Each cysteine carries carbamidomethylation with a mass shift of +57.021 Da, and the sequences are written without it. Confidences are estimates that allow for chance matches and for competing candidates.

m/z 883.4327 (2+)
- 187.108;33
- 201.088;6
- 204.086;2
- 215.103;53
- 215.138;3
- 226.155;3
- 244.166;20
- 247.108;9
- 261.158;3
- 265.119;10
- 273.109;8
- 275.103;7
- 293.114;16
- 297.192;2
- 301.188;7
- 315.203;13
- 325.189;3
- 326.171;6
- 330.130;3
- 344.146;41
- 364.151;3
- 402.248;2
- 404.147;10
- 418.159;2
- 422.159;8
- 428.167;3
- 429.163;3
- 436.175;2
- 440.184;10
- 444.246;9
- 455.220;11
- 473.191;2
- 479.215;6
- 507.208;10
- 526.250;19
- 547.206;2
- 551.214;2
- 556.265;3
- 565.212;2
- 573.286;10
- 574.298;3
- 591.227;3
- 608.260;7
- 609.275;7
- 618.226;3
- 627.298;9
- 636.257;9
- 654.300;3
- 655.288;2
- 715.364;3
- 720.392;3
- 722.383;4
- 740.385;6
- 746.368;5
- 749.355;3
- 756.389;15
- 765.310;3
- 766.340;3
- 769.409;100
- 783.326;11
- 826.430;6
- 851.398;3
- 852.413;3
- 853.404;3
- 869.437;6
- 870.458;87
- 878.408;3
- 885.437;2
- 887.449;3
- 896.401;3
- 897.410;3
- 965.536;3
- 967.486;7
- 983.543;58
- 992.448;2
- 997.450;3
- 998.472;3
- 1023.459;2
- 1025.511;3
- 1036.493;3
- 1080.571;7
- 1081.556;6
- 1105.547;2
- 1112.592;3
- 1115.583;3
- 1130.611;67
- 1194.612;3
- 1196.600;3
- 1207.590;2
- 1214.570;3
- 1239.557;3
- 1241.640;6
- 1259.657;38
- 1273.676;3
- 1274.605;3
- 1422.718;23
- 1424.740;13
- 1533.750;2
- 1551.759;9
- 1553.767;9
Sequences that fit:
- AE(+14.02)EYEFLTPVEEAPK (90%)
Mods: methylation on E2 | Formula: C81H120N16O28 | Precursor error: +2.9 ppm | Backbone bonds with an ion: 11 of 14 | From protein: Rho GDP-dissociation inhibitor 1 (ARHGDIA, P52565) | Location: 153-167 | Species: Homo sapiens | Residues the ladder does not order: A1-E2, P9-V10, P14-K15
Assigned peaks: [(187.11, "a2"), (201.09, "EA internal"), (215.10, "b2"), (215.14, "LT internal"), (226.16, "y2-H2O"), (244.17, "y2"), (261.16, "FL internal"), (265.12, "EY-CO internal"), (273.11, "E(+14.02)E internal"), (275.10, "EY-H2O internal"), (293.11, "EY internal"), (297.19, "y3-H2O"), (315.20, "y3"), (326.17, "PVE internal"), (330.13, "EEA internal"), (344.15, "b3"), (404.15, "EYE-H2O internal"), (418.16, "E(+14.02)EY-H2O internal"), (422.16, "EYE internal"), (436.18, "E(+14.02)EY internal"), (440.18, "YEF internal"), (444.25, "y4"), (479.22, "a4"), (507.21, "b4"), (526.25, "PVEEA internal"), (556.27, "y5-NH3"), (565.21, "E(+14.02)EYE internal"), (573.29, "y5"), (608.26, "a5"), (636.26, "b5"), (765.31, "b6-H2O"), (769.41, "y7"), (783.33, "b6"), (870.46, "y8"), (896.40, "b7"), (897.41, "b7 iso1"), (965.54, "y9-H2O"), (983.54, "y9"), (997.45, "b8"), (1112.59, "y10-H2O"), (1130.61, "y10"), (1241.64, "y11-H2O"), (1259.66, "y11"), (1422.72, "y12"), (1533.75, "y13-H2O"), (1551.76, "y13")]

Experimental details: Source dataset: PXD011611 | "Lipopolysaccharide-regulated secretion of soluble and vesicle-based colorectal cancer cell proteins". Sample: Homo sapiens. Sample conditions: health: colorectal cancer. Protein cleavage by trypsin. Tandem mass spectra were obtained on Q Exactive by means of HCD fragmentation.